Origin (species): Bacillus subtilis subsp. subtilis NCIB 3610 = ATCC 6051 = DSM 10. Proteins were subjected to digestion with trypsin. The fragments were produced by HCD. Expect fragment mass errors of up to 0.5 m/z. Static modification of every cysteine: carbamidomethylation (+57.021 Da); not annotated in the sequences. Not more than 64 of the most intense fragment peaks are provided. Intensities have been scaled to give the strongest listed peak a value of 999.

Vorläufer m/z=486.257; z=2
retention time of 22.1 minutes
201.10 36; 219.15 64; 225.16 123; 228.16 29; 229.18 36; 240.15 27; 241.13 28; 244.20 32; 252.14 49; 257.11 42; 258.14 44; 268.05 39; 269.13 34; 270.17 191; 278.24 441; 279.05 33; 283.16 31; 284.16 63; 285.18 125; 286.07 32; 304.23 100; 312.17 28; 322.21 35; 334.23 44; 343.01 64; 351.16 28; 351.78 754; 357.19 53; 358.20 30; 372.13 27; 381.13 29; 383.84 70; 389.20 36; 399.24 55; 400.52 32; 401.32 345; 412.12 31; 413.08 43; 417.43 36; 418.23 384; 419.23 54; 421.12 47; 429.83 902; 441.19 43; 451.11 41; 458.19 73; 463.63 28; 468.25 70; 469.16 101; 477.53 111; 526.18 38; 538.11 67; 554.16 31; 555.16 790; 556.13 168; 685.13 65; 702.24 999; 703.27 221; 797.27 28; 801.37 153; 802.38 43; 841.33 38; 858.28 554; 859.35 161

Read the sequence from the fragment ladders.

The neutral mass is 970.499 Da for the 2+ precursor at m/z 486.257.

In the y series, reading runs from the C-terminus and begins at water plus a proton (19.018):
y2 304.23: +285.21 = a gap that may be E + R, or V + W (this step gives no order)
y3 418.23: +114.00 = N
y4 555.16: +136.93 = H
y5 702.24: +147.08 = F
y6 801.37: +99.13 = V
y7 858.28: +56.91 = G
The last y ion falls 113.23 short of MH+, which corresponds to L/I

b series (read from the N-terminus; start 1.007, a proton):
b 270.17: +269.16 = a gap that may be L/I + R (this step gives no order)
b 554.16: +283.99 = a gap that may be F + H, or H + M(+15.99), or K/Q + R (this step gives no order)
b 797.27: +243.11 = a gap that may be D + K/Q, or E + N, or G + W, or R + S (this step gives no order)
From: last b ion; to: whole peptide (MH+ - H2O); difference: 156.23 = R

Between the cleavages of b 797.27 and y 304.23, by the precursor mass: 128.99 = E

Match: IGVFHNER, calculated mass 970.498 Da. Telling L from I takes more than these masses.

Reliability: almost certain
Fragment ions: b3-H2O 252.14 | b3 270.17 | y4++ 278.24 | y2 304.23 | y5++ 351.78 | y6++ 401.32 | y3 418.23 | y3 13C 419.23 | y7++ 429.83 | prec-H2O++ 477.53 | b5 554.16 | y4 555.16 | y4 13C 556.13 | y5 702.24 | y5 13C 703.27 | b7 797.27 | y6 801.37 | y6 13C 802.38 | y7-NH3 841.33 | y7 858.28 | y7 13C 859.35